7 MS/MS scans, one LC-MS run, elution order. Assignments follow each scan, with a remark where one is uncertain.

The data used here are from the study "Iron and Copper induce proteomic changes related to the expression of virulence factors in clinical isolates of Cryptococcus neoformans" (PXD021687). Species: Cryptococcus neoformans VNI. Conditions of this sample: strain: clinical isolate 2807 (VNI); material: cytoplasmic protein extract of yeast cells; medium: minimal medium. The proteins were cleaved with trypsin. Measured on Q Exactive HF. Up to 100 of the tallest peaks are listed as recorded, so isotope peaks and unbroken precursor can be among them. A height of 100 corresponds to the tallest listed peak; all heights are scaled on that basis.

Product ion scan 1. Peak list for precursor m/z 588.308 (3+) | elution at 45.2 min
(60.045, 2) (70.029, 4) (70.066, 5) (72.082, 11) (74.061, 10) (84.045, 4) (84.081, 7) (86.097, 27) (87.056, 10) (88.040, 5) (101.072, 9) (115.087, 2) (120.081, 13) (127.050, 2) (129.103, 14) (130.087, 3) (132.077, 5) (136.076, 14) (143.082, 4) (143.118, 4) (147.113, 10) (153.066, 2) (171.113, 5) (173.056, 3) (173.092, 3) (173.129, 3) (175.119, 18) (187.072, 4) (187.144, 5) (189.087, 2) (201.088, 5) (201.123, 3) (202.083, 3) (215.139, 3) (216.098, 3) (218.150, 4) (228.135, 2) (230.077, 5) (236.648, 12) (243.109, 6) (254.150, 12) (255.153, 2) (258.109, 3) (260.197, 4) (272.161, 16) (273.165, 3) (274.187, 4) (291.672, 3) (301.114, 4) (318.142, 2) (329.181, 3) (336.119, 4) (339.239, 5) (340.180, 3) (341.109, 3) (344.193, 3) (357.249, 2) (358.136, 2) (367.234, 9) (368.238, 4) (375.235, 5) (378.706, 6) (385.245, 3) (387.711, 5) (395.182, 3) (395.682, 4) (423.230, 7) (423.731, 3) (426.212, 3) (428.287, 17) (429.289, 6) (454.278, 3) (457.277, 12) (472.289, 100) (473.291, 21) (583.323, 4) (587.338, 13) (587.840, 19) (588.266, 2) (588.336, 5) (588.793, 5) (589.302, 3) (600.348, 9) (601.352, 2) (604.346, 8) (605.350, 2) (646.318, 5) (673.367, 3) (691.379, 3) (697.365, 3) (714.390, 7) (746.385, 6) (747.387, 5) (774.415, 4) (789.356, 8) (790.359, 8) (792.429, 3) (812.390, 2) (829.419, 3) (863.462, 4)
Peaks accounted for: 60.045 = Imm-S | 70.066 = Imm-P | 72.082 = Imm-V | 74.061 = Imm-T | 84.045 = Imm-Q-NH3 | 84.081 = Imm-K-NH3 | 86.097 = Imm-L/I | 87.056 = Imm-N | 88.040 = Imm-D | 101.072 = Imm-Q | 115.087 = AA-CO internal | 120.081 = Imm-F | 143.082 = AA internal | 173.092 = TA internal | 173.129 = TV-CO internal | 175.119 = y1 | 187.072 = AD internal | 189.087 = ST internal | 201.123 = TV internal | 202.083 = DN-CO internal | 216.098 = SQ internal | 228.135 = y4-NH3^2 | 230.077 = DN internal | 236.648 = y4^2 | 243.109 = NQ internal | 258.109 = AAD internal | 274.187 = y2 | 291.672 = y5-H2O^2 | 301.114 = ADN internal | 329.181 = SQI internal | 344.193 = b3 | 358.136 = DNQ internal | 375.235 = y3 | 387.711 = b7-H2O^2 | 423.230 = b8-H2O^2 | 423.731 = b8-H2O^2 isotope | 454.278 = y4-H2O | 457.277 = b4 | 472.289 = y4 | 473.291 = y4 isotope | 583.323 = y5-NH3 | 600.348 = y5 | 601.352 = y5 isotope | 604.346 = b5 | 605.350 = b5 isotope | 646.318 = b12^2 | 673.367 = b6-H2O | 691.379 = b6 | 697.365 = y6-NH3 | 714.390 = y6 | 774.415 = b7-H2O | 792.429 = b7 | 812.390 = y7-NH3 | 829.419 = y7 | 863.462 = b8
Top candidate: KSQIFSTAADNQPTVR
Match probability: 0.99
Molecular formula: C75H123N23O26 | Cleavages seen: 13 of 15 | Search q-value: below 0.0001 | Stretches of unproven order: K1-Q3

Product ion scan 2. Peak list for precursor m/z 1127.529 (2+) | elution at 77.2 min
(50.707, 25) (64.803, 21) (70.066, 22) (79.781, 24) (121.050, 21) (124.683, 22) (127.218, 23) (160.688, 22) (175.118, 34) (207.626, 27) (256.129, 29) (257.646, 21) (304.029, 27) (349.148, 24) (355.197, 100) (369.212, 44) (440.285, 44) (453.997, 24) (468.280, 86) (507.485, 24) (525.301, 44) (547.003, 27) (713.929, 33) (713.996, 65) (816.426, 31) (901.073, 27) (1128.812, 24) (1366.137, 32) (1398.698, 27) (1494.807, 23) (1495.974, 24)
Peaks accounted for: 70.066 = Imm-P | 175.118 = y1 | 256.129 = PSA internal | 349.148 = GYQ internal | 355.197 = PSAV internal | 369.212 = b4 | 440.285 = a5 | 468.280 = b5 | 525.301 = b6 | 816.426 = b8
Top candidate: IPSAVGYQPTLSTDM(ox)GGMQER
Match probability: 0.65
Lower-ranked matches: IPSAVGYQPTLSTDMGGM(ox)QER 0.25

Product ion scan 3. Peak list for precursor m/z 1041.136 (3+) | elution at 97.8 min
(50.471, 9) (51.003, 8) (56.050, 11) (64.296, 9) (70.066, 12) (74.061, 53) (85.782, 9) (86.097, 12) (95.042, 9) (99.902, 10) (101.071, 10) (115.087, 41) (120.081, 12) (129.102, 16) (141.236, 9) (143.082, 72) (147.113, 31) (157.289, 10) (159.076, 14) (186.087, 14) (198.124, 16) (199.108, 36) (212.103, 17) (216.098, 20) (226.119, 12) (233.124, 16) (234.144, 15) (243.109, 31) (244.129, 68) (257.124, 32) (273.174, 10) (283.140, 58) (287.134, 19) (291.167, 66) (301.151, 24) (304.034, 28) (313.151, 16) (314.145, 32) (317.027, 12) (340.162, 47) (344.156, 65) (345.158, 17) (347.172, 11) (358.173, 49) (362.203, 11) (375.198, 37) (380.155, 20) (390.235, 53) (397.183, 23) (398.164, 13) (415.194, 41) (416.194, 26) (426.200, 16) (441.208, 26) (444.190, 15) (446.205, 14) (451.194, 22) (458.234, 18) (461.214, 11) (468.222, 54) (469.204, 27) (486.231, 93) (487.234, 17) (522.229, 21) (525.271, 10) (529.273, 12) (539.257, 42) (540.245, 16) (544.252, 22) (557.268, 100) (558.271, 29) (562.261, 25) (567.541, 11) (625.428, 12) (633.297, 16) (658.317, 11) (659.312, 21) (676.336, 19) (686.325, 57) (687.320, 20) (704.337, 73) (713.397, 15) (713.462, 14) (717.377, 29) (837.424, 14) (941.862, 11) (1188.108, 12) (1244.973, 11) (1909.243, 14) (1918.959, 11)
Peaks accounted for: 70.066 = Imm-P | 74.061 = y1^2 | 101.071 = Imm-Q | 115.087 = a2 | 120.081 = Imm-F | 129.102 = y1-H2O | 143.082 = b2 | 147.113 = y1 | 159.076 = TG internal | 186.087 = GQ internal | 199.108 = PT internal | 212.103 = NP internal | 216.098 = TGG internal | 226.119 = b3-H2O | 234.144 = y2 | 243.109 = GGQ internal | 244.129 = b3 | 257.124 = GQA internal | 283.140 = b4-H2O | 287.134 = ATGG internal | 291.167 = y3 | 301.151 = b4 | 313.151 = NPT internal | 314.145 = GGQA internal | 340.162 = b5-H2O | 344.156 = TGGQ internal | 345.158 = TGGQ internal isotope | 347.172 = QAF internal | 358.173 = b5 | 390.235 = y4 | 458.234 = a6 | 468.222 = b6-H2O | 469.204 = b6-NH3 | 486.231 = b6 | 487.234 = b6 isotope | 529.273 = a7 | 539.257 = b7-H2O | 540.245 = b7-NH3 | 557.268 = b7 | 558.271 = b7 isotope | 658.317 = PQAVFD internal | 686.325 = b8-H2O | 704.337 = b8 | 717.377 = y7
Top candidate: AATGGQAFPQAVFDHWEEM(ox)NSNPTEVGSK
Match probability: 0.90
Molecular formula: C135H197N37O47S | Cleavages seen: 12 of 28 | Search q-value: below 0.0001 | Stretches of unproven order: P9-N22, P23-E25

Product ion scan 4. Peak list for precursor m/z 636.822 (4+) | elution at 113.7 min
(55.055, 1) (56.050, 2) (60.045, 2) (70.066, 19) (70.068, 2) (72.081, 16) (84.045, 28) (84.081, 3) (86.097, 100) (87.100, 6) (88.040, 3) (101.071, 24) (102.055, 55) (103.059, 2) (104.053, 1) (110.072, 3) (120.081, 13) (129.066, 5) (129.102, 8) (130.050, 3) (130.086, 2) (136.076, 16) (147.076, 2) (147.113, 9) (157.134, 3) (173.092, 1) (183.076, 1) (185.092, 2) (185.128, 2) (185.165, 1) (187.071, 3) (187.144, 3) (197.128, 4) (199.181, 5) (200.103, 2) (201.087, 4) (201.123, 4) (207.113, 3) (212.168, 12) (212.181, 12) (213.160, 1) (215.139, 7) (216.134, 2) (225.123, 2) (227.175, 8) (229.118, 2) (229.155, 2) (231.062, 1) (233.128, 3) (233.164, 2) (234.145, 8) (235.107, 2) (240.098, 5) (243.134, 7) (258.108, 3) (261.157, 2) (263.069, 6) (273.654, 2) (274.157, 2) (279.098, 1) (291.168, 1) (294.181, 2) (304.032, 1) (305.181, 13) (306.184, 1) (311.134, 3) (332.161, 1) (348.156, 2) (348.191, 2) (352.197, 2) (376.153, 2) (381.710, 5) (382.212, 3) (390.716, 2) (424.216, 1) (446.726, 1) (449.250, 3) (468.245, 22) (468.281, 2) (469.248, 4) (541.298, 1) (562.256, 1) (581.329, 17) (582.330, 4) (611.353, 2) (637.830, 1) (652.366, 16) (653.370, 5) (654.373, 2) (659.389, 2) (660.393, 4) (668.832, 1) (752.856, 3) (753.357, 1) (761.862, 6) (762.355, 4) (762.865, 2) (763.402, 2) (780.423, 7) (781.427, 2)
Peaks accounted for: 60.045 = Imm-S | 84.045 = Imm-E-H2O | 84.081 = Imm-K-NH3 | 86.097 = Imm-L/I | 87.100 = Imm-L/I isotope | 88.040 = Imm-D | 101.071 = Imm-Q | 102.055 = a1 | 103.059 = a1 isotope | 120.081 = Imm-F | 129.102 = y1-H2O | 130.086 = y1-NH3 | 136.076 = Imm-Y | 147.113 = y1 | 157.134 = AL-CO internal | 173.092 = a2 | 183.076 = b2-H2O | 185.128 = AL internal | 200.103 = QA internal | 201.087 = b2 | 201.123 = ID-CO internal | 207.113 = YA-CO internal | 215.139 = LE-CO internal | 216.134 = y2-H2O | 225.123 = LE-H2O internal | 229.118 = ID internal | 231.062 = DD internal | 233.164 = FI-CO internal | 234.145 = y2 | 235.107 = YA internal | 240.098 = EQ-H2O internal | 243.134 = LE internal | 258.108 = EQ internal | 261.157 = FI internal | 291.168 = y5^2 | 305.181 = y3 | 306.184 = y3 isotope | 348.156 = b3 | 348.191 = ALY internal | 381.710 = y7-H2O^2 | 382.212 = y7-H2O^2 isotope | 390.716 = y7^2 | 446.726 = y8-NH3^2 | 468.245 = y4 | 469.248 = y4 isotope | 581.329 = y5 | 582.330 = y5 isotope | 652.366 = y6 | 653.370 = y6 isotope | 654.373 = y6 2nd isotope | 752.856 = b13-H2O^2 | 753.357 = b13-H2O^2 isotope | 761.862 = b13^2 | 763.402 = y7-NH3 | 780.423 = y7 | 781.427 = y7 isotope
Top candidate: EAFKGDKQQFIDDLEQALYASK
Match probability: 0.90
Molecular formula: C114H174N28O38 | Cleavages seen: 10 of 21 | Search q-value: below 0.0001 | Stretches of unproven order: E1-A2, K4-D13, L14-E15

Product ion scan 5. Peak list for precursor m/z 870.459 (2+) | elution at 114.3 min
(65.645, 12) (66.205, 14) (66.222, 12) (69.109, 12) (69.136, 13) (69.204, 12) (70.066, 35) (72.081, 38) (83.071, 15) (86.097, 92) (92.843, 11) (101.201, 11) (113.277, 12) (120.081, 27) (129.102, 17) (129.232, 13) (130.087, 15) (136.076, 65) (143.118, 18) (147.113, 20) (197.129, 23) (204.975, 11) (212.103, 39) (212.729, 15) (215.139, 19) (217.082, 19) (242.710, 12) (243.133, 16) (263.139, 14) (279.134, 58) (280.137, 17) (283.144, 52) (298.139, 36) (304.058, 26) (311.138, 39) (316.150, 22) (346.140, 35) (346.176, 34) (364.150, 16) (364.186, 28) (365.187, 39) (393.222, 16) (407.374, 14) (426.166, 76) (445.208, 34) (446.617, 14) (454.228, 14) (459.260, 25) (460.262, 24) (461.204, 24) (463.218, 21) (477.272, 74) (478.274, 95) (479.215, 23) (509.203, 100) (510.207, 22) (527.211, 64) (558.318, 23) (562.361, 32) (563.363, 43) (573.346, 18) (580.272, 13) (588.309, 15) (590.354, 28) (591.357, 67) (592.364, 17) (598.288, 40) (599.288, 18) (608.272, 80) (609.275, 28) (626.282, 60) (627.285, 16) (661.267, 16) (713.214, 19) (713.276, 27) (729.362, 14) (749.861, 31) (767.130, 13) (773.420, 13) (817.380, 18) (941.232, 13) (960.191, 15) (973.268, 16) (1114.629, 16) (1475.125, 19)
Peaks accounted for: 70.066 = Imm-P | 72.081 = Imm-V | 86.097 = Imm-L/I | 120.081 = Imm-F | 129.102 = y1-H2O | 130.087 = y1-NH3 | 136.076 = Imm-Y | 147.113 = y1 | 283.144 = a2 | 298.139 = DTV-H2O internal | 311.138 = b2 | 316.150 = DTV internal | 346.140 = FDT-H2O internal | 364.150 = FDT internal | 426.166 = b3 | 463.218 = FDTV internal | 509.203 = b4-H2O | 510.207 = b4-H2O isotope | 527.211 = b4 | 598.288 = a5 | 599.288 = a5 isotope | 608.272 = b5-H2O | 609.275 = b5-H2O isotope | 626.282 = b5 | 627.285 = b5 isotope | 1114.629 = y10
Top candidate: YFDTVPVANSLC(cam)ILK
Match probability: 0.90
Molecular formula: C80H126N18O23S | Cleavages seen: 5 of 14 | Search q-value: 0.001 | Stretches of unproven order: Y1-F2, P6-L14

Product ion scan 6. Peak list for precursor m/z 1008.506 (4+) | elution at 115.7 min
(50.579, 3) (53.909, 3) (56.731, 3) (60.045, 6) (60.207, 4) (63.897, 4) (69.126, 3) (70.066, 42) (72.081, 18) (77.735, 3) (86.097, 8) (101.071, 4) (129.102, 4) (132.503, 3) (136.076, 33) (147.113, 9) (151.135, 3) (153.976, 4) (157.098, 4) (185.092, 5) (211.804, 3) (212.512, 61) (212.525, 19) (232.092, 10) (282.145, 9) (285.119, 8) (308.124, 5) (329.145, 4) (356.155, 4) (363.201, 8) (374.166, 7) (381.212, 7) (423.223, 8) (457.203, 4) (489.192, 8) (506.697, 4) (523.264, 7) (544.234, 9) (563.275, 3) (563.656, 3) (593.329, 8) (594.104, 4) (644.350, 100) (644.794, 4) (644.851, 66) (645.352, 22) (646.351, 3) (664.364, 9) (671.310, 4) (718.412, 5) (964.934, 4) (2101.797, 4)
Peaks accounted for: 60.045 = a1 | 70.066 = Imm-P | 72.081 = Imm-V | 86.097 = Imm-L/I | 101.071 = Imm-Q | 129.102 = y1-H2O | 136.076 = Imm-Y | 147.113 = y1 | 157.098 = SP-CO internal | 185.092 = SP internal | 232.092 = b3 | 282.145 = SPP internal | 285.119 = b4-H2O | 308.124 = YGS internal | 356.155 = b5-H2O | 374.166 = b5 | 381.212 = PPSV internal | 423.223 = y3 | 489.192 = b6 | 593.329 = y5 | 644.350 = y13^2 | 644.851 = y13^2 isotope | 645.352 = y13^2 2nd isotope | 664.364 = y6
Top candidate: SGSAADTQAIADVVHQHAQVYTSVYGSPPSVATAAGLFEK
Match probability: 0.60

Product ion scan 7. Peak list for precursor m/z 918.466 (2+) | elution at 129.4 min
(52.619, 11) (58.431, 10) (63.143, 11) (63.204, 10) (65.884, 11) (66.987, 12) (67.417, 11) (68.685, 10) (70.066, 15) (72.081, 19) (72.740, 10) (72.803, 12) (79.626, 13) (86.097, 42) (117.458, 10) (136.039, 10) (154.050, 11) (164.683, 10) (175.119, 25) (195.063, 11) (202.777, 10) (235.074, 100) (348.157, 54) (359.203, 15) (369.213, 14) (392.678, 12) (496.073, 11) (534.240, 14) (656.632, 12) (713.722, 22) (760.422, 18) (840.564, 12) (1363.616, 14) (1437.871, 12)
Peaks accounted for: 86.097 = Imm-L/I | 175.119 = y1 | 235.074 = b2 | 348.157 = b3 | 534.240 = b4 | 760.422 = y6
Top candidate: SM(ox)IWNSDLIETLELR
Match probability: 0.90
Molecular formula: C80H130N20O27S | Cleavages seen: 5 of 14 | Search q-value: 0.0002 | Stretches of unproven order: S1-M2, N5-I9, E10-L14